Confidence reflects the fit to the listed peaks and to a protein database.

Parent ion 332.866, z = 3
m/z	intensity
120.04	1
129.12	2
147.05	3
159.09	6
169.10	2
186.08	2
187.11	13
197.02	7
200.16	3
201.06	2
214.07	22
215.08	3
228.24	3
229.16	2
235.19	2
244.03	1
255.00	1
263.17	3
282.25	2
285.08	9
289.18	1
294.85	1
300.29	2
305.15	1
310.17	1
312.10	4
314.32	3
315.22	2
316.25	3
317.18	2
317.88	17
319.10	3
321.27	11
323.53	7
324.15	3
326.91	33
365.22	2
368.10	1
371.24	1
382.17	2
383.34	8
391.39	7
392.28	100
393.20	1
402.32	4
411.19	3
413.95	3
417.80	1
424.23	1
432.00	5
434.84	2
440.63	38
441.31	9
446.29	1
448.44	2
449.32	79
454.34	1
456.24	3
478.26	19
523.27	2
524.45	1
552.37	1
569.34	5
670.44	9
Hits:
- VNITIHTAK (firm)
PTMs: none | Calculated monoisotopic mass: 995.5764 Da | Share of listed intensity explained: 56% | Cleavages seen: 6 of 8 | Taxon: Bacillus subtilis | Neutral mass: 995.576 Da | Stretches of unproven order: H6-A8
Fragment assignments:
ion	m/z
y1	147.05
y4	456.24
y5	569.34
y5^2	285.08
y6	670.44
y7^2	392.28
y8^2	449.32
b2	214.07
y1-H2O	129.12
y2-H2O	200.16
b2-NH3	197.02
b4-NH3	411.19
precursor-H2O^3	326.91

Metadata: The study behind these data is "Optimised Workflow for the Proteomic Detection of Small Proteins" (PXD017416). Sample from Bacillus subtilis subsp. subtilis str. 168. The sample: strain: 168 trp+; material: cells; extract: trypsin digest; method: LTQ Orbitrap Elite, CID. Protein digestion was performed with trypsin. Note that fragmentation was by CID. The fragment scans are low resolution (about ±0.5 m/z).